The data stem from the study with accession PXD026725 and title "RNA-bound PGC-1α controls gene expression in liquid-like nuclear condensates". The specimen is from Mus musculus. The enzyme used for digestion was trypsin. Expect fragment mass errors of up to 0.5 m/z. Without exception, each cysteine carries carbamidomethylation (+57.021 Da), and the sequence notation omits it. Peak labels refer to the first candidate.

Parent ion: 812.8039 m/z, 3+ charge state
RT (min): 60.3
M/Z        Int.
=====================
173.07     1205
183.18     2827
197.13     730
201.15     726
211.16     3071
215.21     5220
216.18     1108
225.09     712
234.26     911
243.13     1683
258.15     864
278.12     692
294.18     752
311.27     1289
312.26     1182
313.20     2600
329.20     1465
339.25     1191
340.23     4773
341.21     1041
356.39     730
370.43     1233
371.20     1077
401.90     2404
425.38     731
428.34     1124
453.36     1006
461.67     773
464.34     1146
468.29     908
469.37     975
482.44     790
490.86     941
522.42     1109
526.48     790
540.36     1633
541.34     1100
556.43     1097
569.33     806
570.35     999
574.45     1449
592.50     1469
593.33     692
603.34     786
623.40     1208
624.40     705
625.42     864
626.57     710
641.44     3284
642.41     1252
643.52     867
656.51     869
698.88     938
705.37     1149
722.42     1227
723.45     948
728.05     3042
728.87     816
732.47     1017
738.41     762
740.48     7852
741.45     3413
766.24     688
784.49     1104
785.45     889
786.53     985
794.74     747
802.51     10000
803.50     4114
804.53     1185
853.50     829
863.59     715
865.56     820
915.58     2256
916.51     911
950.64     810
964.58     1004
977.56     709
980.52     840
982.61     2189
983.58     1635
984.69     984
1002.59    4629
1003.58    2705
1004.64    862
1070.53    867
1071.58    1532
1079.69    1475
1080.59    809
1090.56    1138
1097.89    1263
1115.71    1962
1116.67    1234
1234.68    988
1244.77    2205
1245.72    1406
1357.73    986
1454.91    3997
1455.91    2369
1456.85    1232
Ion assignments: 234.26 = y2, 464.34 = y4, 592.50 = y5, 705.37 = y6, 802.51 = y7, 401.90 = y7²⁺, 915.58 = y8, 1002.59 = y9, 1115.71 = y10, 1244.77 = y11, 1454.91 = y13, 728.05 = y13²⁺, 863.59 = y16²⁺, 1097.89 = y21²⁺, 732.47 = y21³⁺, 243.13 = b2, 340.23 = b3, 278.12 = b5²⁺, 356.39 = b7²⁺, 982.61 = b10, 1079.69 = b11, 540.36 = b11²⁺, 225.09 = b2-H2O, 865.56 = b9-H2O, 964.58 = b10-H2O, 215.21 = a2, 784.49 = y7-H2O or a8, 593.33 = y5+i, 803.50 = y7+i, 916.51 = y8+i, 983.58 = b10+i, 1003.58 = y9+i, 1080.59 = b11+i, 1116.67 = y10+i, 1245.72 = y11+i, 1455.91 = y13+i
Candidates:
1. EIPSKGVTAVPLEISLPLKETSK	0.99
Share of listed intensity explained: 49%; Cleavages seen: 15 of 22; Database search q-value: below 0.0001; From protein: Nascent polypeptide-associated complex subunit alpha, muscle-specific form (Naca, P70670); Organism: Mus musculus; Precursor neutral mass: 2435.390 Da